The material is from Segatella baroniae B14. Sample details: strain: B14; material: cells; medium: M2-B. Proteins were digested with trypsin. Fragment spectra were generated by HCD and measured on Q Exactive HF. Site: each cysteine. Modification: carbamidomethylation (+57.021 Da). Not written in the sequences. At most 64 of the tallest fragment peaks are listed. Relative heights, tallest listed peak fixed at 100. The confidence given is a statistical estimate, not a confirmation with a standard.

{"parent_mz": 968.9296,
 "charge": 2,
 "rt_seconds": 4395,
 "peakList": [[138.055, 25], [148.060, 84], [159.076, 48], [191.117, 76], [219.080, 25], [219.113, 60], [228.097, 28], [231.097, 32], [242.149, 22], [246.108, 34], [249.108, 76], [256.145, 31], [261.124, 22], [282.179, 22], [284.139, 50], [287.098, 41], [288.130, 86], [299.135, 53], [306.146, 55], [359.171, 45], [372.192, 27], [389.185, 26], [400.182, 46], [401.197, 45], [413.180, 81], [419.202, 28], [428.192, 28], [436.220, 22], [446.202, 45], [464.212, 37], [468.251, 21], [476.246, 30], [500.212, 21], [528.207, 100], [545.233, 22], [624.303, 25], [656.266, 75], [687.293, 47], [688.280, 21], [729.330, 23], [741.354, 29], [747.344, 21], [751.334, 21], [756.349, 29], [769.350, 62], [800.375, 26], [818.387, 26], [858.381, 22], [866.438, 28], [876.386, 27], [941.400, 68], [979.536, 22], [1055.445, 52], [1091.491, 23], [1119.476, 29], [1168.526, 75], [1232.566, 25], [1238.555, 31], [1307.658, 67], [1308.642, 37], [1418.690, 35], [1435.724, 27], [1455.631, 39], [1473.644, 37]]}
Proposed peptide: AFSASPWEDQLGDNLGTE - confident
PTMs: none | Formula: C84H121N21O32 | Monoisotopic mass: 1935.8487 Da | Error: -2.1 ppm | Intensity explained: 54% | Measured neutral mass: 1935.845 Da | Stretches of unproven order: A1-F2, A4-S5, P6-W7, D9-Q10, G12-G16
Peaks accounted for: 148.06 = y1 | 191.12 = a2 | 219.11 = b2 | 228.10 = int SAS-H2O | 231.10 = y2-H2O | 246.11 = int SAS | 249.11 = y2 | 287.10 = int GDN | 306.15 = b3 | 359.17 = b4-H2O | 400.18 = int LGDN | 413.18 = int PWE | 436.22 = a5 | 446.20 = b5-H2O | 464.21 = b5 | 500.21 = int SPWE | 528.21 = int PWED | 656.27 = int PWEDQ | 687.29 = y7-H2O | 688.28 = y7-NH3 | 729.33 = b7-H2O | 747.34 = b7 | 769.35 = int PWEDQL | 800.38 = y8-H2O | 818.39 = y8 | 858.38 = b8-H2O | 876.39 = b8 | 1119.48 = b10 | 1232.57 = b11 | 1455.63 = y13-H2O | 1473.64 = y13
Further peaks fit a co-eluting peptide: AM(ox)LGIQGGDVLNYINSQK/2 at m/z 968.99, with 219.08 = b2 | 389.19 = b4 | 476.25 = y4 | 866.44 = y7 | 1307.66 = y12